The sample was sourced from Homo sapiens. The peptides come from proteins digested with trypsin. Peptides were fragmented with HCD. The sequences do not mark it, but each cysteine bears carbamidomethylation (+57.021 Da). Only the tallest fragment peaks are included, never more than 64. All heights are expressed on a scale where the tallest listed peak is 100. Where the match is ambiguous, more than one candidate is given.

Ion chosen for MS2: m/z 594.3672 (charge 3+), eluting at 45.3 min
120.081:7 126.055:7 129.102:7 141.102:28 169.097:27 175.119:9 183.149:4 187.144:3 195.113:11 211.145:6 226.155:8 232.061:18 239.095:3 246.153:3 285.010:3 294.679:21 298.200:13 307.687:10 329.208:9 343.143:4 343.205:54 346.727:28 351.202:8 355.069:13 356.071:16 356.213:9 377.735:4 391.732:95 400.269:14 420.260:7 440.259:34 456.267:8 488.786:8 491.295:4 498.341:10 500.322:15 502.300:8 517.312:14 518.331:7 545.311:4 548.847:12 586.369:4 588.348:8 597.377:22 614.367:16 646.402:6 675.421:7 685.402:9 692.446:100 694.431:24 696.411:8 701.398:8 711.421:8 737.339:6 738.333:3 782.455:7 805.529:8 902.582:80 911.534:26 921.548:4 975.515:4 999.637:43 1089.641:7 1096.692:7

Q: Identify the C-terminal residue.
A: Residue: arginine (R).

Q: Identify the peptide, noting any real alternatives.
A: PAPKPPPPPPLPPPLLR
ID confidence: 99%
Alternatives: nothing close

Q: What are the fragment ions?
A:
a2 141.102
b2 169.097
y1 175.119
PL-28 internal 183.149
PP internal 195.113
PL internal 211.145
PK internal 226.155
b5^2+ 246.153
b6^2+ 294.679
y5^2+ 298.200
b7^2+ 343.205
y6^2+ 346.727
b8^2+ 391.732
PKPP internal 420.260
b9^2+ 440.259
b10^2+ 488.786
b5 491.295
y4 498.341
y9^2+ 500.322
PPPPL internal 502.300
PKPPP internal 517.312
PPPLL internal 518.331
y10^2+ 548.847
b6 588.348
y11^2+ 597.377
PKPPPP internal 614.367
y6-17 675.421
b7 685.402
y6 692.446
y13^2+ 694.431
b8 782.455
y7 805.529
y8 902.582
y9 999.637
b11 1089.641
y10 1096.692

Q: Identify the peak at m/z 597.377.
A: m/z 597.377 is assigned as y11^2+, that is, the last 11 residues (PPPPLPPPLLR), charge 2+.